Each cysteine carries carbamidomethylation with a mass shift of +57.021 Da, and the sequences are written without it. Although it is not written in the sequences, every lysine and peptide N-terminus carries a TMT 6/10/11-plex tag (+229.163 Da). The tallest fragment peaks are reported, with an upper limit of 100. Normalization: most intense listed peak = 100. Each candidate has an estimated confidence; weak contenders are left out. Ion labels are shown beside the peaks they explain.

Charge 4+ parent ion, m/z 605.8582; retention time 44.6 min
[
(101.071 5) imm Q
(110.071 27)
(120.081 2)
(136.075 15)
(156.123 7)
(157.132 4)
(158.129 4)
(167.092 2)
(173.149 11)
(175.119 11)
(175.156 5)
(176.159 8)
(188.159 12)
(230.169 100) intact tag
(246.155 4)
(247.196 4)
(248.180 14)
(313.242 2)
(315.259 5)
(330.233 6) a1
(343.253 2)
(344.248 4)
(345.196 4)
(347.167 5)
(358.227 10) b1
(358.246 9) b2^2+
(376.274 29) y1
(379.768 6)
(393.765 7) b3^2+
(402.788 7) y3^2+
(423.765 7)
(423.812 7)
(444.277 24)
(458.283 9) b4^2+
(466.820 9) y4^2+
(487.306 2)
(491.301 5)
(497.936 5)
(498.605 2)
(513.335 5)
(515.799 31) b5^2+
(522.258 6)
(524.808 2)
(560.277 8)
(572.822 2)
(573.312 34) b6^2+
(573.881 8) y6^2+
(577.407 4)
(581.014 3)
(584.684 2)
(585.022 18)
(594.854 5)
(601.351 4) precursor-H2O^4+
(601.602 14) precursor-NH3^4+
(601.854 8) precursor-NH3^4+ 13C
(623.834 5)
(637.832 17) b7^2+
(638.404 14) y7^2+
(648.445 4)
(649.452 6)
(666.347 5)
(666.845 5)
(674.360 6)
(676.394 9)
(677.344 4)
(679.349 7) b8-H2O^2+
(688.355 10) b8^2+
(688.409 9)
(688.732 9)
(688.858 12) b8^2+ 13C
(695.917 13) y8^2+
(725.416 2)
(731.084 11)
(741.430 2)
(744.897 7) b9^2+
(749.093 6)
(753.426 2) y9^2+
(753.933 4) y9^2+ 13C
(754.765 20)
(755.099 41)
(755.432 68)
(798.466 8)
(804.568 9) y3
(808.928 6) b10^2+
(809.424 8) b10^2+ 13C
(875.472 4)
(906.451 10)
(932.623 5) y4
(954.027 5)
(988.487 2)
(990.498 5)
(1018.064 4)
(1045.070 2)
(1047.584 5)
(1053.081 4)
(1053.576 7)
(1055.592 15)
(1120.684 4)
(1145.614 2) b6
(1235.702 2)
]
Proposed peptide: QKAEDDETLQAKK
How sure: very strong, 99%
PTMs: only the fixed ones
Chemical formula: C94[13C]16H186N22[15N]4O33
Explained intensity: 42%
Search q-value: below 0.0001
Observed mass: 2419.404 Da

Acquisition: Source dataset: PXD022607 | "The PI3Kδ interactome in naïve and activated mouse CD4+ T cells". This sample is of Mus musculus origin. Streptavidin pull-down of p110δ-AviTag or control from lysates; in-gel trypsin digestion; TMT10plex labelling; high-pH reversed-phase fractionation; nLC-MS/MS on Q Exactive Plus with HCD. Recorded for this sample: material: CD4+ T cell blasts; extract: streptavidin affinity purification; mixed: p110δ-AviTag vs control pull-down, unstimulated vs TCR-stimulated. The peptides come from proteins digested with trypsin. The spectra come from Q Exactive Plus, and fragmentation was by HCD.